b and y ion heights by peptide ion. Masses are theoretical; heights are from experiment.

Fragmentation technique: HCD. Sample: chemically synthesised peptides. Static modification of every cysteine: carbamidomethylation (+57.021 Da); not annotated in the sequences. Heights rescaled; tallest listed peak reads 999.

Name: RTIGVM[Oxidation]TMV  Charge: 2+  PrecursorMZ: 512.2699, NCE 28
118.086 123 y1
249.127 189 y2
258.156 19 b2
337.686 456 b6++
350.174 43 y3
371.240 64 b3
388.210 430 b7++
428.262 49 b4
527.330 456 b5
674.365 496 b6
775.413 999 b7
906.454 263 b8

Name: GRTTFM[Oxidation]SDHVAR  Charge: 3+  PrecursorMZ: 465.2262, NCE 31
158.092 42 b3++
175.119 270 y1
214.130 90 b2
241.645 999 y4++
246.156 521 y2
282.150 64 b5++
299.159 211 y5++
315.178 19 b3
342.675 271 y6++
345.224 964 y3
355.668 151 b6++
399.184 26 b7++
416.225 332 b4
482.283 996 y4
489.727 70 y8++
525.227 230 b9++
540.251 64 y9++
563.294 886 b5
574.761 39 b10++
590.774 67 y10++
597.310 367 y5
610.280 17 b11++
684.342 626 y6
710.329 91 b6
797.361 36 b7
831.378 45 y7
912.388 206 b8

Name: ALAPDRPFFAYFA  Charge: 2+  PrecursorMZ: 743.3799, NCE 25
185.128 381 b2
237.123 999 y2
256.166 217 b3
400.187 132 y3
471.224 28 y4
508.272 97 b9++
543.790 388 b10++
615.801 184 y10++
618.292 13 y5
624.346 42 b6
625.322 287 b11++
651.319 69 y11++
698.856 75 b12++
721.399 5 b7
862.413 13 y7
868.468 49 b8
1015.536 114 b9
1018.515 12 y8
1086.573 566 b10
1133.542 9 y9
1230.594 242 y10
1249.636 761 b11
1301.631 68 y11
1396.705 5 b12

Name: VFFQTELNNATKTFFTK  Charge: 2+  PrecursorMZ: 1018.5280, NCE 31
147.113 334 y1
247.144 999 b2
248.160 391 y2
394.213 179 b3
395.229 416 y3
522.271 65 b4
542.297 178 y4
586.309 25 y10++
623.319 73 b5
643.345 227 y5
697.359 25 b12++
752.361 66 b6
771.440 121 y6
865.445 26 b7
872.488 157 y7
895.460 38 y15++
943.525 72 y8
979.488 29 b8
1057.568 89 y9
1171.611 139 y10
1284.695 95 y11
1413.737 45 y12
1514.785 53 y13

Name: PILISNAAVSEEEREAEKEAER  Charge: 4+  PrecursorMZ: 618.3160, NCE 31
175.119 86 y1
211.144 635 b2
304.162 7 y2
316.672 47 y5++
324.228 360 b3
373.191 18 y9+++
375.199 74 y3
381.193 4 y6++
416.206 9 y10+++
416.712 39 y7++
437.312 108 b4
459.220 7 y11+++
502.234 15 y12+++
504.241 75 y4
524.344 36 b5
531.245 131 y13+++
559.283 45 y9++
564.267 164 y14+++
587.947 75 y15+++
611.626 50 y16+++
623.805 78 y10++
632.336 58 y5
638.387 173 b6
649.640 53 y17+++
678.651 177 y18+++
688.326 110 y11++
709.424 163 b7
716.345 153 y19+++
752.847 152 y12++
754.040 235 y20+++
761.379 16 y6
780.461 101 b8
791.735 19 y21+++
796.363 999 y13++
819.920 7 b15++
832.416 7 y7
845.898 586 y14++
879.530 7 b9
881.416 351 y15++
916.935 120 y16++
973.956 108 y17++
1017.472 476 y18++
1074.014 62 y19++

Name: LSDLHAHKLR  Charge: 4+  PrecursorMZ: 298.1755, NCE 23
175.119 54 y1
201.123 36 b2
208.653 33 y3++
254.489 25 y6+++
277.182 50 y4++
288.203 109 y2
292.184 202 y7+++
312.701 122 y5++
316.150 9 b3
330.526 115 y8+++
359.537 999 y9+++
381.230 521 y6++
416.298 123 y3
437.772 521 y7++
451.746 8 b8++
495.286 402 y8++
553.357 90 y4
624.394 161 y5
761.453 10 y6

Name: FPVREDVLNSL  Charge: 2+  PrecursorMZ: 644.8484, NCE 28
132.102 95 y1
219.134 527 y2
245.128 53 b2
333.177 180 y3
344.197 17 b3
372.687 76 b6++
422.222 81 b7++
446.261 50 y4
478.764 111 b8++
500.298 35 b4
535.785 341 b9++
571.314 62 y10++
579.301 228 b10++
629.341 26 b5
744.367 254 b6
843.436 629 b7
945.500 34 y8
956.520 999 b8
1044.568 74 y9
1070.563 596 b9
1141.621 56 y10
1157.595 87 b10

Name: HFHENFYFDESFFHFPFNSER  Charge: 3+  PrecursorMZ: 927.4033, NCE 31
175.119 106 y1
285.135 615 b2
304.162 9 y2
333.143 10 b5++
391.194 15 y3
406.677 17 b6++
422.194 29 b3
448.717 16 y7++
488.209 39 b7++
505.237 30 y4
517.246 109 y8++
551.236 40 b4
561.743 14 b8++
590.780 53 y9++
619.257 84 b9++
652.305 34 y5
664.315 12 y10++
665.279 33 b5
683.778 50 b10++
707.831 70 y11++
727.294 66 b11++
749.358 999 y6
772.352 69 y12++
800.828 46 b12++
812.347 75 b6
829.865 11 y13++
874.362 38 b13++
896.426 515 y7
903.400 29 y14++
942.892 75 b14++
975.411 67 b7
984.931 36 y15++
1016.426 58 b15++
1033.485 245 y8
1058.465 12 y16++
1115.487 50 y17++
1122.479 31 b8
1180.008 65 y18++
1180.553 169 y9
1237.506 38 b9
1248.538 166 y19++
1327.622 15 y10
1366.549 16 b10
1414.654 30 y11
1453.581 15 b11
1600.649 14 b12
1747.718 32 b13

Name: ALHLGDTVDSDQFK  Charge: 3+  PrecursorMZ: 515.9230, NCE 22
147.113 21 y1
185.128 6 b2
294.181 27 y2
304.164 5 b6++
312.653 20 y5++
322.187 16 b3
354.687 94 b7++
370.167 98 y6++
404.222 88 b8++
419.701 49 y7++
422.240 21 y3
435.271 18 b4
461.735 99 b9++
492.293 11 b5
505.251 18 b10++
537.267 71 y4
607.320 58 b6
624.299 193 y5
681.320 5 y12++
700.328 5 b13++
708.367 583 b7
739.326 999 y6
807.436 58 b8
838.394 33 y7
922.463 18 b9
1009.495 5 b10

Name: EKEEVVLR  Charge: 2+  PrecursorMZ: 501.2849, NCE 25
175.119 162 y1
258.145 30 b2
288.203 121 y2
387.187 95 b3
387.271 278 y3
436.764 300 y7++
486.340 238 y4
615.382 375 y5
744.425 999 y6
872.520 16 y7

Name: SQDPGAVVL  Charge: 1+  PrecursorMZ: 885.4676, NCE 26
216.098 13 b2
231.170 5 y2
330.239 4 y3
331.125 51 b3
401.276 3 y4
428.178 11 b4
485.199 26 b5
555.350 561 y6
556.236 348 b6
655.305 999 b7
670.377 78 y7
754.373 559 b8

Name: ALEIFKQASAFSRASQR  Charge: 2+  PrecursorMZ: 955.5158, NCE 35
175.119 440 y1
185.128 585 b2
303.178 66 y2
314.171 999 b3
390.210 95 y3
427.255 259 b4
461.247 260 y4
540.781 33 y10++
574.324 76 b5
604.810 89 y11++
668.858 180 y12++
704.380 39 y6
742.392 212 y13++
798.934 545 y14++
830.477 147 b7
863.455 142 y15++
868.460 45 b16++
901.514 76 b8
919.997 49 y16++
1009.517 64 y9
1080.554 104 y10
1208.613 134 y11
1336.708 63 y12
1449.785 49 b13
1483.776 55 y13
1735.913 57 b16

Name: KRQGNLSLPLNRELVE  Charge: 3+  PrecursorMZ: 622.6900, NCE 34
148.060 256 y1
247.129 108 y2
285.203 26 b2
292.667 28 b5++
349.209 95 b6++
360.213 4 y3
392.725 213 b7++
413.262 9 b3
449.267 151 b8++
470.283 16 b4
485.272 190 y8++
497.793 22 b9++
541.814 12 y9++
584.326 94 b5
585.330 25 y10++
645.357 28 y5
689.407 23 b12++
697.410 93 b6
753.929 166 b13++
759.400 175 y6
784.442 201 b7
810.471 165 b14++
860.005 64 b15++
872.484 144 y7
897.526 198 b8
969.536 999 y8
1082.620 56 y9
1169.652 30 y10

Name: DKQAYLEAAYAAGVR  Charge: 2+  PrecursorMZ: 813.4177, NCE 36
175.119 258 y1
244.129 314 b2
274.187 13 y2
331.209 70 y3
372.188 276 b3
402.246 95 y4
443.225 182 b4
473.283 141 y5
606.288 78 b5
636.346 192 y6
707.383 317 y7
719.372 36 b6
778.421 723 y8
907.463 821 y9
919.452 14 b8
1020.547 999 y10
1183.611 827 y11
1254.648 782 y12
1382.706 195 y13